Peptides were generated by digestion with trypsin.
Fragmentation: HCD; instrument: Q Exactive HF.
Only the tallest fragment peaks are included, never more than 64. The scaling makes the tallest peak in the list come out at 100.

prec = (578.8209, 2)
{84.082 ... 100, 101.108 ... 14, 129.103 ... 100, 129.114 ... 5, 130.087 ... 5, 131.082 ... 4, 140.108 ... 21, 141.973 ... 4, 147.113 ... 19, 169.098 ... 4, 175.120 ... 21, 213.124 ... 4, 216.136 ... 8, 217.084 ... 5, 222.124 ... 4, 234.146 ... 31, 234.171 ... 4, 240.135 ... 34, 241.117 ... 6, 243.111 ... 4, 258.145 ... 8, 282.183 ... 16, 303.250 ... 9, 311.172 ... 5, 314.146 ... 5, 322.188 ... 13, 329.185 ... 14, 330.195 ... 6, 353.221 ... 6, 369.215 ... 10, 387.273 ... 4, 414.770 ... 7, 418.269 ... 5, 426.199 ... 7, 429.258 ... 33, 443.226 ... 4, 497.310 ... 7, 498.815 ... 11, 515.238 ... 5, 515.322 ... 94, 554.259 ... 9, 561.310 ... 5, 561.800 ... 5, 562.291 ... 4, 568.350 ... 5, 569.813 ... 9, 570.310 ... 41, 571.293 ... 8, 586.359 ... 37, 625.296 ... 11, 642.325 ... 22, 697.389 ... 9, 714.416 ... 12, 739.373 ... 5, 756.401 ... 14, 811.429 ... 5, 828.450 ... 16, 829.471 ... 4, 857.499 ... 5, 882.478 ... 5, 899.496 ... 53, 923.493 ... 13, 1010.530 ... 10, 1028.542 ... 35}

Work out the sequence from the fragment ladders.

With a charge of 2+, the precursor at m/z 578.8209 amounts to 1155.627 Da as a neutral molecule.

y series | from C-terminus | start H2O + H+ (19.018):
y1 147.113: +128.095 = K
y2 234.146: +87.033 = S
y? 418.269: +184.123 = a gap consistent with A + L/I
y? 515.322: +97.053 = P
y? 586.359: +71.037 = A
y? 714.416: +128.057 = Q
y? 828.450: +114.034 = N
y? 899.496: +71.046 = A
y? 1028.542: +129.046 = E
From the final y ion to the full peptide (MH+): 128.09 = K

Series: b; read from: N-terminus; start: a proton (1.007):
b2 258.145: +257.138 = a gap consistent with E + K, or R + T
b3 329.185: +71.040 = A
b4 443.226: +114.041 = N
b5 571.293: +128.067 = Q
b6 642.325: +71.032 = A
b7 739.373: +97.048 = P
b? 923.493: +184.120 = a gap consistent with A + L/I
b? 1010.530: +87.037 = S
The last b ion falls 128.09 short of MH+ minus water, which corresponds to K

The steps fix KEANQAP[184.120 Da]SK, where a mass stands for residues that they leave open.

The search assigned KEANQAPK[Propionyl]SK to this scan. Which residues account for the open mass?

184.120: K[Propionyl], 184.121 by calculation
Peptide mass: 1155.625 Da (calculated).

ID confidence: probable
What each peak is: 147.113 [y1]; 234.146 [y2]; 418.269 [y3]; 515.322 [y4]; 586.359 [y5]; 714.416 [y6]; 828.450 [y7]; 899.496 [y8]; 1028.542 [y9]; 258.145 [b2]; 329.185 [b3]; 443.226 [b4]; 571.293 [b5]; 642.325 [b6]; 739.373 [b7]; 923.493 [b8]; 1010.530 [b9]; 129.103 [y1-18]; 130.087 [y1-17]; 216.136 [y2-18]; 497.310 [y4-18]; 568.350 [y5-18]; 697.389 [y6-17]; 811.429 [y7-17]; 882.478 [y8-17]; 240.135 [b2-18]; 241.117 [b2-17]; 311.172 [b3-18]; 426.199 [b4-17]; 554.259 [b5-17]; 625.296 [b6-17]; 101.108 [a1]; 569.813 [parent-18^2]; 570.310 [parent-17^2]; 169.098 [int. AP]; 243.111 [int. NQ]; 282.183 [int. PK[Propionyl]]; 314.146 [int. ANQ]; 353.221 [int. APK[Propionyl]]; 369.215 [int. PK[Propionyl]S]; 84.082 [imm. K-17]